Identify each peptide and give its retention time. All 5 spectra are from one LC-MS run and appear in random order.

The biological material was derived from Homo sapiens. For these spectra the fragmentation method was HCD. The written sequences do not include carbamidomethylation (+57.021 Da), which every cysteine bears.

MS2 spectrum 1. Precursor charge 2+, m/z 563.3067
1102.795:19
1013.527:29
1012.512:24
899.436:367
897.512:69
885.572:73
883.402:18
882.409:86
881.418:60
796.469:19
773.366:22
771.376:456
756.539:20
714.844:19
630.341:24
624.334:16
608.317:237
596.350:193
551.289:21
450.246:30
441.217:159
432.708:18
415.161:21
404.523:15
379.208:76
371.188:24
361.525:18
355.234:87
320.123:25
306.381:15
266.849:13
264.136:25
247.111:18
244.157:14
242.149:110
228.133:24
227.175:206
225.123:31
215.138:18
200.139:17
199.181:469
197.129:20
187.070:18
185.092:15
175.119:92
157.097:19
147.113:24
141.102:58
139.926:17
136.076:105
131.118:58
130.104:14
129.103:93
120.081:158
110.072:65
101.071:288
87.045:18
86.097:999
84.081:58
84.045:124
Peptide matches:
1. ILQYGTAGFR: high, 99%
Identified fragments:
imm Q-NH3 84.045
imm L/I 86.097
imm Q 101.071
imm F 120.081
imm Y 136.076
y1+ 175.119
a2+ 199.181
b2+ 227.175
internal LQ 242.149
b3+ 355.234
y3+ 379.208
y8-H2O++ 441.217
y4+ 450.246
y5+ 551.289
y6+ 608.317
y7+ 771.376
y8-H2O+ 881.418
y8-NH3+ 882.409
y8+ 899.436
y9+ 1012.512
RT: 27.8 min

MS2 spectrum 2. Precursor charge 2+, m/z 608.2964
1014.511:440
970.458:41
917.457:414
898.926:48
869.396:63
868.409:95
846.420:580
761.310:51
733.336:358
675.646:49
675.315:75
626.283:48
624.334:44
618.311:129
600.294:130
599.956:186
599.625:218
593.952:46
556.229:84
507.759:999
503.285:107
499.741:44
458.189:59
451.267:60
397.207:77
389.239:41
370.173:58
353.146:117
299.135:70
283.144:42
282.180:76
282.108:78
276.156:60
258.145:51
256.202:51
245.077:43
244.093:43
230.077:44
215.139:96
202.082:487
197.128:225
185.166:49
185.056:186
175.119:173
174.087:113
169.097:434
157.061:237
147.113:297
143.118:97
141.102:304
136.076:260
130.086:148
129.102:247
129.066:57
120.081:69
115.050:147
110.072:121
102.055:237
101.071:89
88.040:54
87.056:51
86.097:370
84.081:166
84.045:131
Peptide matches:
1. SNPALN[+0.9840]DNLEK: high, 99%
Identified fragments:
imm E-H2O 84.045
imm K-NH3 84.081
imm L/I 86.097
imm N 87.056
imm D 88.040
imm E 102.055
y1-H2O+ 129.102
y1-NH3+ 130.086
internal PA-CO 141.102
y1+ 147.113
internal PA 169.097
a2+ 174.087
b2-NH3+ 185.056
b2+ 202.082
internal DN 230.077
y2-H2O+ 258.145
y2+ 276.156
b3-NH3+ 282.108
internal PAL 282.180
b3+ 299.135
b4-NH3+ 353.146
b4+ 370.173
y3+ 389.239
internal PALN[+0.9840] 397.207
internal LN[+0.9840]DN 458.189
y4+ 503.285
y9++ 507.759
y5-H2O+ 600.294
y5+ 618.311
internal PALN[+0.9840]DN 626.283
y6+ 733.336
y7+ 846.420
y8+ 917.457
y9+ 1014.511
RT: 19.6 min

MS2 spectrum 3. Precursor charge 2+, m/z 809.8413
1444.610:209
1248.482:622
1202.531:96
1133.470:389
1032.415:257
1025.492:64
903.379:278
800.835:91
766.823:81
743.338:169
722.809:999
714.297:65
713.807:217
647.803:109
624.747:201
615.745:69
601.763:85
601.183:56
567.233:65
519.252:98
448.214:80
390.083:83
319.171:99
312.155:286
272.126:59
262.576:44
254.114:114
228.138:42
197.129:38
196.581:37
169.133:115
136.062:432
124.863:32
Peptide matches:
1. SSPVDTECSHAEGSR: high, 99%
Identified fragments:
internal PV-CO 169.133
internal PV 197.129
b3-H2O+ 254.114
b3+ 272.126
internal PVD 312.155
y3+ 319.171
y4+ 448.214
y5+ 519.252
y10++ 567.233
y11-H2O++ 615.745
y11++ 624.747
y13-H2O++ 713.807
y13-NH3++ 714.297
y13++ 722.809
y7+ 743.338
p-H2O++ 800.835
y8+ 903.379
y9+ 1032.415
y10+ 1133.470
y11+ 1248.482
y13+ 1444.610
RT: 12.5 min

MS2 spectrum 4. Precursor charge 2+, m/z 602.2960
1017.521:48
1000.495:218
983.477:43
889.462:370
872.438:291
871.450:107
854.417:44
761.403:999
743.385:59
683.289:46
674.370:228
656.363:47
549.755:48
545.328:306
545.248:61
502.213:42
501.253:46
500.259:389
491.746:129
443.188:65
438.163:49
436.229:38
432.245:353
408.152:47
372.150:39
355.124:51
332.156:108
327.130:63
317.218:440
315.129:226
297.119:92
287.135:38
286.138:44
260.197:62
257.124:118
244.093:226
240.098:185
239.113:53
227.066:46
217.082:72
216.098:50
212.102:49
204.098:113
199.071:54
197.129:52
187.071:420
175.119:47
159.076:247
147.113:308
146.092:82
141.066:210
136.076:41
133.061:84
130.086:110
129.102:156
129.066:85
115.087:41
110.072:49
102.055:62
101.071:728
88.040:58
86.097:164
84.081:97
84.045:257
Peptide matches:
1. ADQQSEIDGLK: high, 99%
Identified fragments:
imm E-H2O 84.045
imm K-NH3 84.081
imm L/I 86.097
imm D 88.040
imm Q 101.071
imm E 102.055
y1-H2O+ 129.102
y1-NH3+ 130.086
y1+ 147.113
a2+ 159.076
b2+ 187.071
internal SE-H2O 199.071
internal QS 216.098
internal SE 217.082
internal DQ 244.093
internal QQ 257.124
y2+ 260.197
internal IDG 286.138
a3+ 287.135
b3-H2O+ 297.119
b3+ 315.129
y3+ 317.218
internal DQQ 372.150
y4+ 432.245
y8-H2O++ 436.229
b4+ 443.188
y9-H2O++ 500.259
y5+ 545.328
y6-H2O+ 656.363
y6+ 674.370
y7+ 761.403
y8-H2O+ 871.450
y8-NH3+ 872.438
y8+ 889.462
y9-NH3+ 1000.495
y9+ 1017.521
RT: 19.4 min

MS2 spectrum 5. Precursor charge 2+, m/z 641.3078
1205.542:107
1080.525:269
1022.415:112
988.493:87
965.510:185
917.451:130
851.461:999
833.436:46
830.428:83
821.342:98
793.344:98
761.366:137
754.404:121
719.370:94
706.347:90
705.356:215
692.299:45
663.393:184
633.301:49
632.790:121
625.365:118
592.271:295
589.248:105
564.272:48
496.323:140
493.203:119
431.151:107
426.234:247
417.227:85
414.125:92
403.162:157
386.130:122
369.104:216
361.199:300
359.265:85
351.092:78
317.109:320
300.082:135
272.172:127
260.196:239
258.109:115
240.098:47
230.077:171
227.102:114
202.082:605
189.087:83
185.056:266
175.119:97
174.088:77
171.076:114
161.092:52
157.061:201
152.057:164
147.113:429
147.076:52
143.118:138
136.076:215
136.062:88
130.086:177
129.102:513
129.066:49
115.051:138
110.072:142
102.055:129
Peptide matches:
1. SNDNPEEHVLK: high, 99%
Identified fragments:
imm E 102.055
imm H 110.072
y1-H2O+ 129.102
y1-NH3+ 130.086
y1+ 147.113
a2+ 174.088
b2-NH3+ 185.056
b2+ 202.082
internal PE 227.102
internal ND 230.077
y2+ 260.196
b3-NH3+ 300.082
b3+ 317.109
y3+ 359.265
b4-NH3+ 414.125
y7-H2O++ 417.227
y7++ 426.234
b4+ 431.151
internal PEEH 493.203
y4+ 496.323
internal PEEHV 592.271
y5+ 625.365
p-NH3++ 632.790
internal PEEHVL 705.356
y6+ 754.404
y7+ 851.461
y8+ 965.510
b9+ 1022.415
y9+ 1080.525
RT: 15.7 min